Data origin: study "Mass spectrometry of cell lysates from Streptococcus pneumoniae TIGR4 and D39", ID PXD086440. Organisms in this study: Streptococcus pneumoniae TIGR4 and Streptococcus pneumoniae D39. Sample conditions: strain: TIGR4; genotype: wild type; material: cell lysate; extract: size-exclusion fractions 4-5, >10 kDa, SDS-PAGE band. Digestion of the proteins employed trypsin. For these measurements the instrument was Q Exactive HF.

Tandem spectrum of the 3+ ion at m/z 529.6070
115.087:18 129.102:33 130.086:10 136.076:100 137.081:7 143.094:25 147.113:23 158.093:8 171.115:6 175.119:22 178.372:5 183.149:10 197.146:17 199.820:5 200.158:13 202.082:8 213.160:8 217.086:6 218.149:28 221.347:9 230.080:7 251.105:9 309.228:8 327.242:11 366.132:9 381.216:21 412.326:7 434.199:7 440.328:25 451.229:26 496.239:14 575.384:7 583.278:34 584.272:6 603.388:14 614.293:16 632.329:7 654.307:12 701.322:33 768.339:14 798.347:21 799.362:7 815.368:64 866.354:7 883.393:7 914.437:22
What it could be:
1) KVVLYTDNASDYAK [high, 99%]
Molecular formula: C71H111N17O24 | Calculated mass: 1585.7988 Da | Mass error: +0.2 ppm | Matched intensity: 49% | Bonds covered: 11 of 13 | Source protein: Branched-chain amino acid ABC transporter, amino acid-binding protein (livJ, A0A0H2ZLW7) | Protein's organism: Streptococcus pneumoniae
Marked peaks:
129.102 → y_1-H2O
130.086 → y_1-NH3
136.076 → immonium Y
147.113 → y_1
213.160 → VL internal
218.149 → y_2
309.228 → b_3-H2O
327.242 → b_3
366.132 → SDY internal
381.216 → y_3
412.326 → a_4
440.328 → b_4
496.239 → y_4
583.278 → y_5
603.388 → b_5
654.307 → y_6
768.339 → y_7
866.354 → y_8-NH3
883.393 → y_8